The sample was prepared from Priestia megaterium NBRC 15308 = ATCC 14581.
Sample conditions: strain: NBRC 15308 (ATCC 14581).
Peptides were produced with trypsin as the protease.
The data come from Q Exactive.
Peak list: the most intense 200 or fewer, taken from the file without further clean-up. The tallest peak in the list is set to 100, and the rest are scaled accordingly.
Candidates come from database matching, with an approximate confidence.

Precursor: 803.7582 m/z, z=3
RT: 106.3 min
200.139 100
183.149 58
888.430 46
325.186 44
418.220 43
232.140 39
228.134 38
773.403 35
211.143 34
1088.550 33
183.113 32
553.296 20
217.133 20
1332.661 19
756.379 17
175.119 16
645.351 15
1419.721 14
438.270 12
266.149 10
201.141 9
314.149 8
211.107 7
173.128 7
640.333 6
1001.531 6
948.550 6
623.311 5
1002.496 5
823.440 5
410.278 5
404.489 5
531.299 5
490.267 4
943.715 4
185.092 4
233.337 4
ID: NIPIPINLDSPFSIDQNLWGR
Est. probability: 99%
PTMs: none; Molecular formula: C110H169N29O32; Taxon: Priestia megaterium
Fragment annotation: y1 175.12 | IP-CO internal 183.15 | SP internal 185.09 | a2 200.14 | a2 13C 201.14 | b2-NH3 211.11 | IP internal 211.14 | b2 228.13 | y2 232.14 | b3 325.19 | a4 410.28 | y3 418.22 | b4 438.27 | y4 531.30 | PINLD internal 553.30 | PINLDS internal 640.33 | y5 645.35 | y6-NH3 756.38 | y6 773.40 | y7 888.43 | y9 1088.55 | y11 1332.66